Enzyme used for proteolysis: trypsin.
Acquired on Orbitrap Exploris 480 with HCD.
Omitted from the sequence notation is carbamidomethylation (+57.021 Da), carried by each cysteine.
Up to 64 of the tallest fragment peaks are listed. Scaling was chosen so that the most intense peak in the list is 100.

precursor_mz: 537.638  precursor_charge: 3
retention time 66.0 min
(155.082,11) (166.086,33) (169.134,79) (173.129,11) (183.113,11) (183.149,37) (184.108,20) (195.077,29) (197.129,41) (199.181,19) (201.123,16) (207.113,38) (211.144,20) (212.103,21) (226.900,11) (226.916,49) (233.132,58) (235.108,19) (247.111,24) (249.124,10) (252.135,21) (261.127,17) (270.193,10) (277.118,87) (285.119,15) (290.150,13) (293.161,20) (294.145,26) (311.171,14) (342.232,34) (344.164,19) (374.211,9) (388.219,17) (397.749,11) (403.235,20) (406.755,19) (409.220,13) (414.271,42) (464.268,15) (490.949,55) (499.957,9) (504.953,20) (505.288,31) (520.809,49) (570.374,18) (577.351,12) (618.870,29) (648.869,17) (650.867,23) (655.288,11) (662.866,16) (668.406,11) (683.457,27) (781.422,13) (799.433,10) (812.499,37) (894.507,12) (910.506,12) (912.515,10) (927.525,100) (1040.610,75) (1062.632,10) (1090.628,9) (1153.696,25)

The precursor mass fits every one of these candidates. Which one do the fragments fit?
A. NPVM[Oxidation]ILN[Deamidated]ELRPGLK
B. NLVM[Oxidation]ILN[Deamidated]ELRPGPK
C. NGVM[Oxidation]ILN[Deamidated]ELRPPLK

A, NPVM[Oxidation]ILN[Deamidated]ELRPGLK. In terms of matched b and y ions, the counts are 15 for A, 0 for B and 0 for C.

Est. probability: 0.99
Matched peaks: 184.108 -> a(2); 195.077 -> b(2)-NH3; 212.103 -> b(2); 293.161 -> b(3)-H2O; 294.145 -> b(3)-NH3; 311.171 -> b(3); 342.232 -> y(6) 2+; 344.164 -> PVM[Oxidation] internal; 374.211 -> M[Oxidation]IL internal; 397.749 -> y(7)-H2O 2+; 406.755 -> y(7) 2+; 414.271 -> y(4); 464.268 -> y(8) 2+; 520.809 -> y(9) 2+; 570.374 -> y(5); 577.351 -> y(10) 2+; 618.870 -> y(11)-CH4SO 2+; 650.867 -> y(11) 2+; 683.457 -> y(6); 812.499 -> y(7); 910.506 -> y(8)-NH3; 927.525 -> y(8); 1040.610 -> y(9); 1153.696 -> y(10)